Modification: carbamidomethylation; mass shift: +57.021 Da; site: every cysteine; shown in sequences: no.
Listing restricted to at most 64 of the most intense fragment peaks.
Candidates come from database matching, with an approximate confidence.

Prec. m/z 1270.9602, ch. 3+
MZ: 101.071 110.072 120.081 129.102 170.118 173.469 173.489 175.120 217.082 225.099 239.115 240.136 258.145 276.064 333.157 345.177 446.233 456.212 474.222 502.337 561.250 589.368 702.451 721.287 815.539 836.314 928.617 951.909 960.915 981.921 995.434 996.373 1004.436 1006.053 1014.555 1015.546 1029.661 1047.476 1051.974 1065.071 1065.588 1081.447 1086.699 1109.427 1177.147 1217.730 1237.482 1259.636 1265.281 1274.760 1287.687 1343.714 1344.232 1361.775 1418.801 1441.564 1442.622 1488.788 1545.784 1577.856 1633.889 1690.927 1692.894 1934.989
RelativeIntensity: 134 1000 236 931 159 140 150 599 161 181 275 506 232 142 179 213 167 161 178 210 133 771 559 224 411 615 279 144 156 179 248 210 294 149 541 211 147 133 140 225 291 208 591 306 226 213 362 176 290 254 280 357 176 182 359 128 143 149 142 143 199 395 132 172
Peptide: KESESCDCLQGFQLTHSLGGGTGSGMGTLLISK(hib)IR
Posterior probability: 90%
Alternative assignments: none
Mods: hydroxyisobutyrylation on K33
Formula: C159H264N46O56S3
Monoisotopic mass: 3809.8386 Da
Precursor mass error: +5.3 ppm
Observed mass: 3809.859 Da
Marked peaks: 101.071 = Imm-Q; 110.072 = Imm-H; 120.081 = Imm-F; 175.120 = y1; 217.082 = int(ES); 225.099 = int(HS); 239.115 = int(TH); 240.136 = b2-H2O; 258.145 = b2; 276.064 = int(CD); 333.157 = int(QGF); 345.177 = b3; 456.212 = b4-H2O; 474.222 = b4; 502.337 = y3; 561.250 = b5; 589.368 = y4; 702.451 = y5; 721.287 = b6; 815.539 = y6; 836.314 = b7; 928.617 = y7; 951.909 = b16-H2O 2+; 960.915 = b16 2+; 995.434 = b17-H2O 2+; 1004.436 = b17 2+; 1006.053 = y20-NH3 2+; 1014.555 = y20 2+; 1029.661 = y8; 1051.974 = b18-H2O 2+; 1065.071 = y21 2+; 1086.699 = y9; 1109.427 = b9; 1177.147 = y23-NH3 2+; 1217.730 = y10; 1237.482 = b10; 1265.281 = parent-NH3 3+; 1274.760 = y11; 1287.687 = y25 2+; 1361.775 = y12; 1418.801 = y13; 1441.564 = b12; 1545.784 = y29 2+; 1633.889 = y16; 1690.927 = y17

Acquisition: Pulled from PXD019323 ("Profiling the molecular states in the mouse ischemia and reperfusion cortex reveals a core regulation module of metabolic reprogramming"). Sample species: Mus musculus. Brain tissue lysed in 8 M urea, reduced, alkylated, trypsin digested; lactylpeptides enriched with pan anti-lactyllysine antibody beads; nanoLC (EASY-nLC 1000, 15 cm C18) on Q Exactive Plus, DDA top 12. Proteins were proteolysed with trypsin. Instrument = Q Exactive Plus; fragmentation = HCD.